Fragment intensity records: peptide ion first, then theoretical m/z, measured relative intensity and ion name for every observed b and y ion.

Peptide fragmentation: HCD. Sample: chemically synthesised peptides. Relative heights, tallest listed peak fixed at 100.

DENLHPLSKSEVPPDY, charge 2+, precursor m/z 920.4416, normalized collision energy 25
	359.120[3%] <b3>
	394.161[4%] <y3>
	472.204[2%] <b4>
	491.214[100%] <y4>
	590.282[3%] <y5>
	609.263[17%] <b5>
	675.338[2%] <b12^2>
	684.843[4%] <y12^2>
	723.865[7%] <b13^2>
	772.391[2%] <b14^2>
	798.407[2%] <y14^2>
	819.400[2%] <b7>
	829.905[6%] <b15^2>
	862.928[2%] <y15^2>
	1034.526[2%] <b9>
	1231.620[11%] <y11>
	1250.601[4%] <b11>
	1349.670[37%] <b12>

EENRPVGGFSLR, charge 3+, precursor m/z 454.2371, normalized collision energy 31
	175.119[15%] <y1>
	188.121[1%] <y3^2>
	259.092[2%] <b2>
	261.655[7%] <y4^2>
	265.122[1%] <b4^2>
	288.203[8%] <y2>
	290.166[1%] <y5^2>
	313.648[1%] <b5^2>
	375.235[48%] <y3>
	416.737[2%] <y8^2>
	494.788[11%] <y9^2>
	522.303[17%] <y4>
	529.237[4%] <b4>
	551.809[47%] <y10^2>
	579.325[22%] <y5>
	616.331[15%] <y11^2>
	636.346[100%] <y6>
	725.358[1%] <b6>
	735.415[10%] <y7>
	782.379[1%] <b7>
	832.468[11%] <y8>
	839.401[1%] <b8>

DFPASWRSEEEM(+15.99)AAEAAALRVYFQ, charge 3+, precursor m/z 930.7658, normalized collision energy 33
	147.076[100%] <y1>
	263.103[13%] <b2>
	294.145[59%] <y2>
	360.155[7%] <b3>
	431.193[3%] <b4>
	457.208[5%] <y3>
	556.277[4%] <y4>
	667.786[10%] <b11^2>
	712.378[23%] <y5>
	741.304[5%] <b12^2>
	776.822[8%] <b13^2>
	812.341[10%] <b14^2>
	825.462[33%] <y6>
	860.405[6%] <b7>
	896.499[42%] <y7>
	967.536[43%] <y8>
	1038.573[33%] <y9>
	1076.480[5%] <b9>
	1118.010[11%] <b20^2>
	1167.616[29%] <y10>
	1205.522[6%] <b10>
	1238.653[8%] <y11>
	1249.076[6%] <b22^2>
	1264.597[5%] <y22^2>

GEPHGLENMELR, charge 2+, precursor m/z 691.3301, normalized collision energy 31
	175.119[10%] <y1>
	187.071[4%] <b2>
	284.124[2%] <b3>
	288.203[23%] <y2>
	417.246[2%] <y3>
	421.183[9%] <b4>
	478.204[5%] <b5>
	548.286[3%] <y4>
	549.772[66%] <y9^2>
	591.289[3%] <b6>
	598.298[68%] <y10^2>
	662.329[11%] <y5>
	720.331[1%] <b7>
	791.372[17%] <y6>
	834.374[1%] <b8>
	904.456[16%] <y7>
	961.477[100%] <y8>
	965.415[1%] <b9>
	1094.457[3%] <b10>
	1098.536[21%] <y9>
	1195.589[9%] <y10>
	1207.541[1%] <b11>

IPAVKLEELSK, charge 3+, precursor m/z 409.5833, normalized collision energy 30
	147.113[17%] <y1>
	211.144[4%] <b2>
	234.145[25%] <y2>
	255.176[1%] <b5^2>
	282.181[1%] <b3>
	347.229[12%] <y3>
	359.703[1%] <y6^2>
	423.750[27%] <y7^2>
	440.761[3%] <b8^2>
	473.284[20%] <y8^2>
	476.271[12%] <y4>
	508.803[50%] <y9^2>
	557.329[100%] <y10^2>
	605.314[20%] <y5>
	718.398[45%] <y6>
	846.493[40%] <y7>
	880.514[9%] <b8>
	945.562[17%] <y8>
	1016.599[12%] <y9>

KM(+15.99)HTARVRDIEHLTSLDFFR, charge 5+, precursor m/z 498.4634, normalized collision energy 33
	175.119[40%] <y1>
	235.132[4%] <y3^2>
	276.138[1%] <b2>
	322.187[35%] <y2>
	349.187[1%] <y5^2>
	371.195[2%] <b6^2>
	371.198[2%] <b9^3>
	451.907[13%] <b11^3>
	469.256[66%] <y3>
	497.593[74%] <b12^3>
	535.288[11%] <b13^3>
	556.293[14%] <b9^2>
	568.298[1%] <y9^2>
	568.970[8%] <b14^3>
	583.309[6%] <y14^3>
	584.283[100%] <y4>
	585.281[31%] <b5>
	597.981[10%] <b15^3>
	674.018[3%] <b17^3>
	677.356[28%] <b11^2>
	697.367[19%] <y5>
	738.391[5%] <y18^3>
	745.886[34%] <b12^2>
	784.399[26%] <y6>
	802.428[2%] <b13^2>
	885.446[6%] <y7>

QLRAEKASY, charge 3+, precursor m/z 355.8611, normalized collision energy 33
	182.081[96%] <y1>
	242.150[2%] <b2>
	269.113[33%] <y2>
	412.717[6%] <y7^2>
	442.751[10%] <b8^2>
	468.245[11%] <y4>
	469.259[4%] <y8^2>
	598.331[100%] <b5>
	797.463[3%] <b7>

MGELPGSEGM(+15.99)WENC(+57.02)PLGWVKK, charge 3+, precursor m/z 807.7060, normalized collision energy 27
	147.113[3%] <y1>
	189.069[16%] <b2>
	275.208[5%] <y2>
	318.112[58%] <b3>
	374.276[4%] <y3>
	431.196[12%] <b4>
	560.355[1%] <y4>
	617.377[5%] <y5>
	810.887[2%] <y13^2>
	827.514[8%] <y7>
	875.408[2%] <y14^2>
	918.924[3%] <y15^2>
	947.435[6%] <y16^2>
	995.961[100%] <y17^2>
	1005.402[2%] <b10>
	1052.503[6%] <y18^2>
	1101.587[4%] <y9>
	1145.535[6%] <y20^2>
	1230.630[3%] <y10>
	1416.709[2%] <y11>
	1620.766[1%] <y13>

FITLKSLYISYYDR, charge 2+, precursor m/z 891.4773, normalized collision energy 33
	175.119[27%] <y1>
	261.160[39%] <b2>
	290.146[2%] <y2>
	362.207[46%] <b3>
	453.209[3%] <y3>
	475.292[3%] <b4>
	603.386[3%] <b5>
	616.273[5%] <y4>
	654.335[12%] <y10^2>
	690.419[8%] <b6>
	703.305[22%] <y5>
	710.877[2%] <y11^2>
	761.401[7%] <y12^2>
	803.503[2%] <b7>
	816.389[20%] <y6>
	817.943[1%] <y13^2>
	966.566[1%] <b8>
	979.452[36%] <y7>
	1092.536[25%] <y8>
	1179.568[100%] <y9>
	1307.663[38%] <y10>
	1420.747[10%] <y11>
	1521.795[16%] <y12>

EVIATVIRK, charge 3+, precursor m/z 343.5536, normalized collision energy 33
	147.113[54%] <y1>
	208.653[3%] <y3^2>
	229.118[7%] <b2>
	258.187[13%] <y4^2>
	303.214[14%] <y2>
	308.711[33%] <y5^2>
	344.229[29%] <y6^2>
	416.298[90%] <y3>
	515.366[94%] <y4>
	616.414[100%] <y5>
	687.451[73%] <y6>

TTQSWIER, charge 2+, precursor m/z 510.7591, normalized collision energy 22
	203.103[56%] <b2>
	302.166[2%] <y4^2>
	304.162[19%] <y2>
	331.161[7%] <b3>
	409.711[61%] <y6^2>
	417.246[25%] <y3>
	418.193[9%] <b4>
	460.235[21%] <y7^2>
	603.325[26%] <y4>
	604.273[2%] <b5>
	690.357[87%] <y5>
	717.357[2%] <b6>
	818.416[100%] <y6>
	846.399[1%] <b7>
	919.463[4%] <y7>

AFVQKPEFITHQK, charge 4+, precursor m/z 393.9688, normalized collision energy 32
	147.113[19%] <y1>
	206.619[4%] <y3^2>
	219.113[37%] <b2>
	275.171[32%] <y2>
	318.181[3%] <b3>
	336.197[6%] <b6^2>
	387.219[6%] <y6^2>
	412.230[46%] <y3>
	500.267[53%] <y8^2>
	501.277[8%] <y12^3>
	513.278[86%] <y4>
	564.314[28%] <y9^2>
	626.362[31%] <y5>
	628.343[6%] <y10^2>
	751.412[5%] <y12^2>
	773.430[36%] <y6>
	902.473[22%] <y7>
	999.526[100%] <y8>
	1127.621[3%] <y9>

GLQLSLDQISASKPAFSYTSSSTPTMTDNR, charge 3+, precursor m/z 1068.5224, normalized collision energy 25
	171.113[15%] <b2>
	175.119[11%] <y1>
	289.162[26%] <y2>
	299.171[57%] <b3>
	412.255[15%] <b4>
	499.287[12%] <b5>
	505.237[12%] <y4>
	834.377[100%] <y7>
	931.915[15%] <y17^2>
	935.425[33%] <y8>
	968.541[26%] <b9>
	995.962[16%] <y18^2>
	1022.457[41%] <y9>
	1039.478[13%] <y19^2>
	1074.997[13%] <y20^2>
	1109.489[30%] <y10>
	1118.513[56%] <y21^2>
	1175.055[21%] <y22^2>
	1196.521[32%] <y11>
	1239.084[16%] <y23^2>
	1296.598[35%] <y24^2>
	1297.569[53%] <y12>
	1353.140[19%] <y25^2>
	1396.656[44%] <y26^2>
	1453.198[20%] <y27^2>
	1460.632[12%] <y13>
	1862.823[21%] <y17>

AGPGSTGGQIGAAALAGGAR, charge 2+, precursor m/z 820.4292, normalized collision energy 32
	129.066[1%] <b2>
	175.119[5%] <y1>
	226.119[2%] <b3>
	246.156[1%] <y2>
	283.140[9%] <b4>
	303.178[3%] <y3>
	360.199[16%] <y4>
	370.172[5%] <b5>
	431.236[17%] <y5>
	471.220[2%] <b6>
	528.241[1%] <b7>
	544.320[11%] <y6>
	585.263[10%] <b8>
	615.357[16%] <y7>
	679.363[1%] <y16^2>
	686.394[19%] <y8>
	707.873[1%] <y17^2>
	713.321[7%] <b9>
	756.400[78%] <y18^2>
	757.432[14%] <y9>
	784.911[13%] <y19^2>
	814.453[100%] <y10>
	826.405[8%] <b10>
	883.427[1%] <b11>
	927.537[47%] <y11>
	954.464[2%] <b12>
	1025.501[1%] <b13>
	1055.596[14%] <y12>
	1096.538[1%] <b14>
	1112.617[24%] <y13>
	1169.639[56%] <y14>
	1209.622[1%] <b15>
	1270.686[34%] <y15>
	1280.659[2%] <b16>
	1357.718[10%] <y16>
	1414.740[10%] <y17>
	1511.792[1%] <y18>